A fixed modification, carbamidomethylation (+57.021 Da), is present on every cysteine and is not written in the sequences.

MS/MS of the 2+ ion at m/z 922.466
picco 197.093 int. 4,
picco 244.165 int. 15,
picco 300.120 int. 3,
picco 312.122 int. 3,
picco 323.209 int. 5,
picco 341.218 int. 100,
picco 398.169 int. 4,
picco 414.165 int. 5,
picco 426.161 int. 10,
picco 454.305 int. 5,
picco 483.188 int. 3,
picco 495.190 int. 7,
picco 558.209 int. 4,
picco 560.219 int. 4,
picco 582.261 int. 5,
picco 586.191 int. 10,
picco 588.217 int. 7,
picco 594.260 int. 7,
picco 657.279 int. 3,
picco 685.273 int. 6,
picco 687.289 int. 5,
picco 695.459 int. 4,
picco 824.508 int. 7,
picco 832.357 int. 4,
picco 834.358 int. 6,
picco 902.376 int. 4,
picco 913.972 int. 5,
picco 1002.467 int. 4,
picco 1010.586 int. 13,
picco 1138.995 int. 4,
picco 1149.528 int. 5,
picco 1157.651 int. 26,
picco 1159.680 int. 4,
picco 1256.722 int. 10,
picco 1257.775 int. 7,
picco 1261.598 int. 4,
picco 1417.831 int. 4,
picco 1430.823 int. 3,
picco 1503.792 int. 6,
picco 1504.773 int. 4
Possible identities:
* PSDNCIFSVELQLPPK [90%]
PTMs: only the fixed ones; Formula: C82H130N20O26S; Calculated mass: 1842.9186 Da
Fragment annotation: 244.165 = y2 | 300.120 = b3 | 323.209 = y3-H2O | 341.218 = y3 | 414.165 = b4 | 454.305 = y4 | 687.289 = b6 | 834.358 = b7 | 913.972 = p-NH3^2 | 1010.586 = y9 | 1157.651 = y10

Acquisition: organism=Homo sapiens. Peptide fragmentation: HCD.